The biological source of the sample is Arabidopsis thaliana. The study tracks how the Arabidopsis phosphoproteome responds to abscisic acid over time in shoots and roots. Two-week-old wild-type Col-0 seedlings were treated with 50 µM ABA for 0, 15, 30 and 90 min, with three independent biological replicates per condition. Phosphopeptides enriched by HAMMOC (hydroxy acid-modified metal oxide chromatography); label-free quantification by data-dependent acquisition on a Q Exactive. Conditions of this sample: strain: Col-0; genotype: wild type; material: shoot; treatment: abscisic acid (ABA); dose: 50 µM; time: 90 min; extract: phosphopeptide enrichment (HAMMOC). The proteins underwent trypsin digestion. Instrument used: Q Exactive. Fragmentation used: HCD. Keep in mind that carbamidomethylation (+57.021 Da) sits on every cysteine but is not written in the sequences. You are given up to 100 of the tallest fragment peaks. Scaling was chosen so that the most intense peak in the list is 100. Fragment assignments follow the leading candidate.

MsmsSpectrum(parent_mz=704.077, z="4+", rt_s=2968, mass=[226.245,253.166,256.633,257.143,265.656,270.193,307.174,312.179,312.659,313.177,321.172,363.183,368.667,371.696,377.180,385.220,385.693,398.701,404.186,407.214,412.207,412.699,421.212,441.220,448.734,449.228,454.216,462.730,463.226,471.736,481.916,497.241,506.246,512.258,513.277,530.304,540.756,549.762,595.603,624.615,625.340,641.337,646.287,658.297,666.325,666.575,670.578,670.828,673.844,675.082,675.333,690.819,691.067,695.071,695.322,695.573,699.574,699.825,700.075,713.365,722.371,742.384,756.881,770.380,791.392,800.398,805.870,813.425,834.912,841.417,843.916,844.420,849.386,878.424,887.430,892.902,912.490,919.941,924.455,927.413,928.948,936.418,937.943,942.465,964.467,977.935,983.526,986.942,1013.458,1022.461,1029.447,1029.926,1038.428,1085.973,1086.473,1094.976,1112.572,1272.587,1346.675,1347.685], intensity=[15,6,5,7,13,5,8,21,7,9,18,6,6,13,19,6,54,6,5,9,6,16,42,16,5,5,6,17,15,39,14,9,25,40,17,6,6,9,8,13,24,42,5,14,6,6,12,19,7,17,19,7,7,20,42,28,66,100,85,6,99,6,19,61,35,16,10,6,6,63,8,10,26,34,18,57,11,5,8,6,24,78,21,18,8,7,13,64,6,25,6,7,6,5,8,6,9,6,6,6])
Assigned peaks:
312.179  y2+
441.220  y3+
512.258  y4+
256.633  y4++
625.340  y5+
313.177  y5++
912.490  y8+
983.526  y9+
1112.572  y10+
1346.675  y12+
673.844  y12++
722.371  y13++
481.916  y13+++
805.870  y14++
849.386  y15++
892.902  y16++
595.603  y16+++
936.418  y17++
624.615  y17+++
986.942  y18++
658.297  y18+++
1022.461  y19++
270.193  b2+
385.220  b3+
513.277  b4+
257.143  b4++
641.337  b5+
321.172  b5++
770.380  b6+
385.693  b6++
841.417  b7+
421.212  b7++
942.465  b8+
471.736  b8++
1038.428  b19++
1094.976  b20++
713.365  y13-H2O++
756.881  y14-H3PO4++
800.398  y15-H3PO4++
843.916  y16-H3PO4++
887.430  y17-H3PO4++
927.413  y17-H2O++
977.935  y18-H2O++
1013.458  y19-H2O++
253.166  b2-NH3+
312.659  b5-NH3++
377.180  b6-NH3++
412.207  b7-H2O++
412.699  b7-NH3++
924.455  b8-H2O+
462.730  b8-H2O++
463.226  b8-NH3++
506.246  b9-H2O++
549.762  b10-H2O++
1272.587  b12-H3PO4+
1029.926  b19-NH3++
1085.973  b20-H2O++
1086.473  b20-NH3++
742.384  a6+
813.425  a7+
699.574  precursor-H2O++++
699.825  precursor-NH3++++
700.075  precursor-NH3++++ 13C
844.420  y16-H3PO4++ 13C
1347.685  y12+ 13C
Call: IRDQQEATSSSS[Phospho]PPHEASSLLAEHR 98%
Elemental formula: C112H182N37O46P
Intensity explained: 77%